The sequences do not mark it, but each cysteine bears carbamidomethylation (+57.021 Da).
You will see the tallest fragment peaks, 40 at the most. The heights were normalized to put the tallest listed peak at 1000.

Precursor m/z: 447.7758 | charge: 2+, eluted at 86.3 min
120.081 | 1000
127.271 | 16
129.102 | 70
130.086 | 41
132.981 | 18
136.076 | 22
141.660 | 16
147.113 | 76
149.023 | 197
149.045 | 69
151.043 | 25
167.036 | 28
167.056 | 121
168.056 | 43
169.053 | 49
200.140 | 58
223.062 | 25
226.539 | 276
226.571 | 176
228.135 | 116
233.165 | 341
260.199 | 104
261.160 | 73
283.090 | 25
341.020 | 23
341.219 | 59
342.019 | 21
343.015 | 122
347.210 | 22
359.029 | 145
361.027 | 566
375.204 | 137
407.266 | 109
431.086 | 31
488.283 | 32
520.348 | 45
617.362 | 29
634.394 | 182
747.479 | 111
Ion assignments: 120.08 imm F; 129.10 y(1)-H2O+; 130.09 y(1)-NH3+; 147.11 y(1)+; 200.14 int LN-CO; 228.14 int LN; 233.17 a(2)+; 260.20 y(2)+; 261.16 b(2)+; 341.22 int LNL; 347.21 a(3)+; 375.20 b(3)+; 407.27 y(3)+; 488.28 b(4)+; 520.35 y(4)+; 617.36 y(5)-NH3+; 634.39 y(5)+; 747.48 y(6)+
Candidate: FLNLFLK (99%)
Calculated mass: 893.5375 Da
Source protein: Sodium ion-translocating decarboxylase subunit beta (CBS1_05835, A0AAE5XBR1)
Location: 305-311
Protein's organism: Fervidobacterium changbaicum

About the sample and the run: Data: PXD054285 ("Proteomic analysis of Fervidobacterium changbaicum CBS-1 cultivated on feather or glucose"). Sample origin: Fervidobacterium changbaicum. Proteolysis was carried out with trypsin. Instrument used: Orbitrap Exploris 480.